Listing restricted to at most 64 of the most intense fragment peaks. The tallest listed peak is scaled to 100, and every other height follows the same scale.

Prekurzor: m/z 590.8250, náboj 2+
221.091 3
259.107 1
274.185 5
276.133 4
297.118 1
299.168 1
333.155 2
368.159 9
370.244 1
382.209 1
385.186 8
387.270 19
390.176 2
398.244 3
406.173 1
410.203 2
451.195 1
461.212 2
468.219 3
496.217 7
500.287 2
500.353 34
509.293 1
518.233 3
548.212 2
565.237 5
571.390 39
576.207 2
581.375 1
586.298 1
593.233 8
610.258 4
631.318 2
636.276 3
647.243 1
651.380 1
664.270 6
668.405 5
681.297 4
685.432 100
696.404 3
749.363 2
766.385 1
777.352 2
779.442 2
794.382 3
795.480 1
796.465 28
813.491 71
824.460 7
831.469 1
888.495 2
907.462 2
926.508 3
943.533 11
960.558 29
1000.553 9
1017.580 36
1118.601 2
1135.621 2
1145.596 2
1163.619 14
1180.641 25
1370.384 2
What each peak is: {"y6": 685.432, "y7": 813.491, "y5": 571.390, "y9": 1017.580, "y4": 500.353, "y8": 960.558, "y7-NH3": 796.465, "precursor": 1180.641, "y3": 387.270, "y8-NH3": 943.533, "y9-NH3": 1000.553, "b3": 368.159, "b5-NH3": 593.233, "b4": 496.217, "b6-NH3": 664.270, "y2": 274.185, "y6-NH3": 668.405, "b5": 610.258, "b6": 681.297, "FQ internal": 276.133, "a4": 468.219, "b2": 221.091, "b7": 794.382, "b8": 907.462, "b7-NH3": 777.352, "GFQ internal": 333.155, "FQNA internal": 461.212, "FQN internal": 390.176, "NAL internal": 299.168, "y3-NH3": 370.244, "a7": 766.385, "y9++": 509.293}
Shortlist:
#1 YGFQNALIVR (95%)
Monoisotopic mass: 1179.6400 Da; Precursor mass error: -3.9 ppm; Explained intensity: 85%; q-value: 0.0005; Peptide ends: one end was not made by the enzyme; Order taken from the database: V9-R10

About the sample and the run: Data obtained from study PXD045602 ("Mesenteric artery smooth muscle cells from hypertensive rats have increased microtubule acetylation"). Sample: Rattus norvegicus. The proteins underwent trypsin digestion. Acquisition was done on timsTOF Pro. Fragments with a clear isotope pattern were recalculated as singly charged ions.